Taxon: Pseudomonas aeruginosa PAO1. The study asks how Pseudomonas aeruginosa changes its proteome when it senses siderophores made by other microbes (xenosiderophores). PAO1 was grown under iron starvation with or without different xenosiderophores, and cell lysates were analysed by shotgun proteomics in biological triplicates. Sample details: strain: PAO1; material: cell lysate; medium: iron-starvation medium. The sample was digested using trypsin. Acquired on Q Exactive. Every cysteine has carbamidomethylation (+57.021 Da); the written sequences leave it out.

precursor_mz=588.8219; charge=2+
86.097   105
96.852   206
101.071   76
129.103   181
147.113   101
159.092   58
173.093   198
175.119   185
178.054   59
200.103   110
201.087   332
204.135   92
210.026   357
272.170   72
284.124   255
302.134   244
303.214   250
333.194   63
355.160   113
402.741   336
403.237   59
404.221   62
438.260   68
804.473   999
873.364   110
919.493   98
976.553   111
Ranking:
  AETAPYLQKR - 0.99
Modified residues: none | Precursor mass error: -0.5 ppm | Matched intensity: 67% | Protein: Putrescine--pyruvate aminotransferase (spuC, Q9I6J2) | Protein positions: 353-362 | Taxon: Pseudomonas aeruginosa | Order not shown by the fragments: A1-E2, P5-Q8
Matched peaks:
L/I immonium: 86.097
Q immonium: 101.071
a2: 173.093
y1: 175.119
b2: 201.087
b3-H2O: 284.124
b3: 302.134
y2: 303.214
b4-H2O: 355.160
y6^2: 402.741
y7^2: 438.260
y6: 804.473
y8: 976.553